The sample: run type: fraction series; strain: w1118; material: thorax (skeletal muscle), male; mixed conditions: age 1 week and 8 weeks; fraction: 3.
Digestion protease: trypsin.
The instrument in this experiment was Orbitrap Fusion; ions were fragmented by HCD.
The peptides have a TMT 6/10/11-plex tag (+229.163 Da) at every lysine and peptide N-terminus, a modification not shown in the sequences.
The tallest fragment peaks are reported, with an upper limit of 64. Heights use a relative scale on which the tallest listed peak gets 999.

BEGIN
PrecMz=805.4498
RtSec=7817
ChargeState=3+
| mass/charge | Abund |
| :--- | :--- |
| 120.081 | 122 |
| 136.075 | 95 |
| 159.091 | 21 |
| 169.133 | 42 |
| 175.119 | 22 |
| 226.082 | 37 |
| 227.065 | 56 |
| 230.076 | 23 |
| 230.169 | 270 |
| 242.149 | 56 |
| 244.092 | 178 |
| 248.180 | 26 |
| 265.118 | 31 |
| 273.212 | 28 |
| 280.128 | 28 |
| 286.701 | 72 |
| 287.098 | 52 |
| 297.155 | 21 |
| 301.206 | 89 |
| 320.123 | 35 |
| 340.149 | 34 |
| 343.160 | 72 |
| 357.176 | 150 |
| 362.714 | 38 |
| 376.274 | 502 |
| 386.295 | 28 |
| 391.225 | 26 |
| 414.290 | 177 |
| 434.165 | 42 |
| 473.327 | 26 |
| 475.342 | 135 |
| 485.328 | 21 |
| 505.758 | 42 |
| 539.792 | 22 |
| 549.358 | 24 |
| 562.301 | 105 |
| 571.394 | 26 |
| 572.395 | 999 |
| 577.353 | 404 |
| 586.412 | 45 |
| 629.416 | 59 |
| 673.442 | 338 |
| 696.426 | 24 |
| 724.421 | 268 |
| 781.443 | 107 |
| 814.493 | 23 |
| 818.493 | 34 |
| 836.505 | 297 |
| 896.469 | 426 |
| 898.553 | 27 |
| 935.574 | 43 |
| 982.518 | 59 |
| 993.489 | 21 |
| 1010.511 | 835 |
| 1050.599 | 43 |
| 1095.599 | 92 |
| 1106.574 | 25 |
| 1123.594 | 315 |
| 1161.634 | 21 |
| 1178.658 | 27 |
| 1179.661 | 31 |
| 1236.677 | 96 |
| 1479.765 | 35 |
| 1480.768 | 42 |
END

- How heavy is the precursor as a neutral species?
  2413.328 Da. Working: subtract the proton mass 1.00728 from the m/z, then multiply by 3.

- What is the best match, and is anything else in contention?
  {"ALYFGDNIIQDVYTPVK": "99%"}

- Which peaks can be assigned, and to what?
  120.081 [imm F], 136.075 [imm Y], 230.076 [internal-DN], 230.169 [cleaved tag], 242.149 [internal-IQ], 244.092 [internal-QD], 265.118 [internal-YT], 273.212 [a1], 286.701 [y3++], 287.098 [internal-GDN], 301.206 [b1], 320.123 [internal-FGD], 343.160 [internal-DNI], 357.176 [internal-IQD], 376.274 [y1], 386.295 [a2], 414.290 [b2], 434.165 [internal-FGDN], 475.342 [y2], 549.358 [a3], 572.395 [y3], 577.353 [b3], 673.442 [y4], 696.426 [a4], 724.421 [b4], 781.443 [b5], 818.493 [y5-H2O], 836.505 [y5], 896.469 [b6], 935.574 [y6], 982.518 [a7], 993.489 [b7-NH3], 1010.511 [b7], 1050.599 [y7], 1095.599 [a8], 1106.574 [b8-NH3], 1123.594 [b8], 1161.634 [y8-NH3], 1178.658 [y8], 1179.661 [y8 isotope], 1236.677 [b9], 1479.765 [b11], 1480.768 [b11 isotope]